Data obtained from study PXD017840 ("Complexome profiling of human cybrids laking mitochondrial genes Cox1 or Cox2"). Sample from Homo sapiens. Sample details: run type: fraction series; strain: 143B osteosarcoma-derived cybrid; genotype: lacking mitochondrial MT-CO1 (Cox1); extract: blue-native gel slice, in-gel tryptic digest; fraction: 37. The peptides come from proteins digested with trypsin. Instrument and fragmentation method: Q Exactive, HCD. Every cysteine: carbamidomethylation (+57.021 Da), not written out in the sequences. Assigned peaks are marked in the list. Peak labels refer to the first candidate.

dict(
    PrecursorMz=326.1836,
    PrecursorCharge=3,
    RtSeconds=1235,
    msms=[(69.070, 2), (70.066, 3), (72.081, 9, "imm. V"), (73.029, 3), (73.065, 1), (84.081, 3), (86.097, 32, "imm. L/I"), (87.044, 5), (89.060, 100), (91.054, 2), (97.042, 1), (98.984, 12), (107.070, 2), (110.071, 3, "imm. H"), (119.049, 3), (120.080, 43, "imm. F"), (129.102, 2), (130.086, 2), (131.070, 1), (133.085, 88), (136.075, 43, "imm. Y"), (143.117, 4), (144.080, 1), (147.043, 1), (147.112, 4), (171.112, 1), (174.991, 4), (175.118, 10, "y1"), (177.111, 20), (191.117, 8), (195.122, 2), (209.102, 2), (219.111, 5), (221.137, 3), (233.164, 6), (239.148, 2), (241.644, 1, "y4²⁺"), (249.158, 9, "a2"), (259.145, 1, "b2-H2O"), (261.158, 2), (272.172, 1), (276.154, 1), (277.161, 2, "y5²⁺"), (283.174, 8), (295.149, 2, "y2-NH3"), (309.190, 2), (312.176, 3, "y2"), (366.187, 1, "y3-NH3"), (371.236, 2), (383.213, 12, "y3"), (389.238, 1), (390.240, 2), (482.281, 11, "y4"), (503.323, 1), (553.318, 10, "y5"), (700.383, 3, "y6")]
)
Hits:
1. YIFAVAHR, confident
Precursor error: -0.1 ppm; Share of listed intensity explained: 38%; From protein: NADH dehydrogenase [ubiquinone] 1 alpha subcomplex subunit 9, mitochondrial (NDUFA9, Q16795); Organism: Homo sapiens; Neutral mass: 975.529 Da